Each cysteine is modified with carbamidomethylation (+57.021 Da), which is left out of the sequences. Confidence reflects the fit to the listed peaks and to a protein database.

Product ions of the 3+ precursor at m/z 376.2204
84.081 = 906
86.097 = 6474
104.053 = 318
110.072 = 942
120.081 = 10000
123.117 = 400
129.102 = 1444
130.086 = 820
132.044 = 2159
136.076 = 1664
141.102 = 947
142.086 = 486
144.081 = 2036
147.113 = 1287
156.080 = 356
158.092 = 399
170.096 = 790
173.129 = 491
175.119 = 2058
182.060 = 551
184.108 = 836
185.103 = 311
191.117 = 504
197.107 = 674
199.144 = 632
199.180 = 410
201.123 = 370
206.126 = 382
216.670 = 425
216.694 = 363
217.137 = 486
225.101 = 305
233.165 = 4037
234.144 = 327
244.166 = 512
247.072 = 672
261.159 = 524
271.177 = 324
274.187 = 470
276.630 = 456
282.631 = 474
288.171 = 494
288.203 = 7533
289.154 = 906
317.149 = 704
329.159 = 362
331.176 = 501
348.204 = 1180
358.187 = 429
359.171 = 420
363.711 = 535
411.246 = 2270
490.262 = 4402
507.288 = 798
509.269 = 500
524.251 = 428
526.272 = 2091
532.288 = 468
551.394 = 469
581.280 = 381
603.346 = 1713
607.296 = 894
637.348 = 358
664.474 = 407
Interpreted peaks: 86.10 (L/I immonium) | 411.25 (y7-H2O^2) | 129.10 (y1-H2O) | 147.11 (y1) | 110.07 (H immonium) | 84.08 (K-NH3 immonium) | 130.09 (y1-NH3) | 507.29 (y9^2) | 363.71 (y6^2) | 173.13 (a2) | 201.12 (b2) | 234.14 (y2)
Peptide matches:
1. ISSLHLELSK, probability 99%
Mods: none
Formula: C50H87N13O16
Monoisotopic mass: 1125.6394 Da
Mass error: -0.0 ppm
Bond coverage: 5 of 9
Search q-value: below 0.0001
Taxon: Mus musculus
Order taken from the database: S3-L4, H5-L8

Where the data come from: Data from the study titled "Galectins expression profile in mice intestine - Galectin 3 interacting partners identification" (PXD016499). The material is from Mus musculus. Enzymatic digestion was performed using trypsin. Fragmentation by HCD.